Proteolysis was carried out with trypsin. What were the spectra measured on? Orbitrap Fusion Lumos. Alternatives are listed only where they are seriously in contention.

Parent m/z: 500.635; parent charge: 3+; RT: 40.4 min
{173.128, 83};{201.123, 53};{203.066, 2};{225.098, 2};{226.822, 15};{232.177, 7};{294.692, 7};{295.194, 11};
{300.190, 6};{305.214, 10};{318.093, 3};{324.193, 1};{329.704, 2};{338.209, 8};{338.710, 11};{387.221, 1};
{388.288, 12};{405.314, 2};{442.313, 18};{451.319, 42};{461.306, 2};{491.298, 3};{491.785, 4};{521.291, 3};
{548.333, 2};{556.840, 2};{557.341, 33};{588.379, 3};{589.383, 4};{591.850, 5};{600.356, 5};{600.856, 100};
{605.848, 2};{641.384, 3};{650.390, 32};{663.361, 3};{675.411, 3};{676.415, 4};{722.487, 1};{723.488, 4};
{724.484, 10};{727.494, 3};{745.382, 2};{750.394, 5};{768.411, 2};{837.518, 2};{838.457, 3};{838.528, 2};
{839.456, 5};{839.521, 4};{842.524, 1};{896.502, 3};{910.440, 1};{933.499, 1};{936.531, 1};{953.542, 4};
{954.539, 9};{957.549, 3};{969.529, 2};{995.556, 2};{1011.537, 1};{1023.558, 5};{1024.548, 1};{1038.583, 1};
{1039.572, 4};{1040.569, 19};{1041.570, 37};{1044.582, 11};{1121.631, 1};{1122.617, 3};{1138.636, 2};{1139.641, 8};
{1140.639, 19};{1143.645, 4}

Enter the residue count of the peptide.
Peptide length = 8 residues.

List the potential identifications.
SLVSDDK[+304.2071]K[+304.2071] 0.95

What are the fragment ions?
  600.856 y5++
  173.128 a2+
  201.123 b2+
  451.319 y1+
  557.341 y4++
  650.390 y6++
  442.313 y2++
  305.214 whole tag
  300.190 b3+
  750.394 internal-SDDK[+304.2071]
  591.850 y5-H2O++
  318.093 internal-SDD
  663.361 internal-DDK[+304.2071]
  641.384 y6-H2O++
  548.333 y4-H2O++
  203.066 internal-SD
  387.221 b4+